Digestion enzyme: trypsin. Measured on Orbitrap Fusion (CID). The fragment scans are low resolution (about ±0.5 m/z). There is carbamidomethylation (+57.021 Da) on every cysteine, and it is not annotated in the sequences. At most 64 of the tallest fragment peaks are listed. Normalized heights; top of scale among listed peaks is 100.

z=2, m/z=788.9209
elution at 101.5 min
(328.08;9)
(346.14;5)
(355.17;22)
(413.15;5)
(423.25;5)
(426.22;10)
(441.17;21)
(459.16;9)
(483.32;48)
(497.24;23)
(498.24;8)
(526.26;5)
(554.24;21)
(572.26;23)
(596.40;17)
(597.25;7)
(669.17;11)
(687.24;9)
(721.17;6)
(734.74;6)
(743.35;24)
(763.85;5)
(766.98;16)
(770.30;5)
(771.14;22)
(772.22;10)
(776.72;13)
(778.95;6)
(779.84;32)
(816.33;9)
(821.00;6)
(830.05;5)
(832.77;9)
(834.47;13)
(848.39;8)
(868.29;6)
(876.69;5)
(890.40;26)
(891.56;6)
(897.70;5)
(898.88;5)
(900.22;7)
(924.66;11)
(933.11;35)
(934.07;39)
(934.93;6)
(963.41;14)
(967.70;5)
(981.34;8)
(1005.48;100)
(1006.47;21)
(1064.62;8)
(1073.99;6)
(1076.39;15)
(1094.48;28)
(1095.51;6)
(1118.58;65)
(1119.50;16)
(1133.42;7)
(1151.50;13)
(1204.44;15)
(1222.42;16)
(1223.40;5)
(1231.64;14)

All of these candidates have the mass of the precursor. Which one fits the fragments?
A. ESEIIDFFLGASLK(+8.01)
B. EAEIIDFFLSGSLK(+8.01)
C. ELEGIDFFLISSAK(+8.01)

The answer is A. Matched b and y ions stand at 18 for A, 2 for B and 1 for C.

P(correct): 99%
Peaks accounted for: y9 (1005.48); y10 (1118.58); y5 (483.32); parent-H2O^2+ (779.84); b9 (1094.48); y8 (890.40); y7 (743.35); b5 (572.26); y3 (355.17); b4-H2O (441.17); y9 isotope (1006.47); b5-H2O (554.24); y6 (596.40); y10 isotope (1119.50); b11 (1222.42); b9-H2O (1076.39); b11-H2O (1204.44); b8-H2O (963.41); y11 (1231.64); b7 (834.47); b10 (1151.50); b6-H2O (669.17); y4 (426.22); b3-H2O (328.08); b6 (687.24); b7-H2O (816.33); b4 (459.16); b8 (981.34); b10-H2O (1133.42); y6 isotope (597.25); y8 isotope (891.56); b9 isotope (1095.51); b3 (346.14); b11 isotope (1223.40)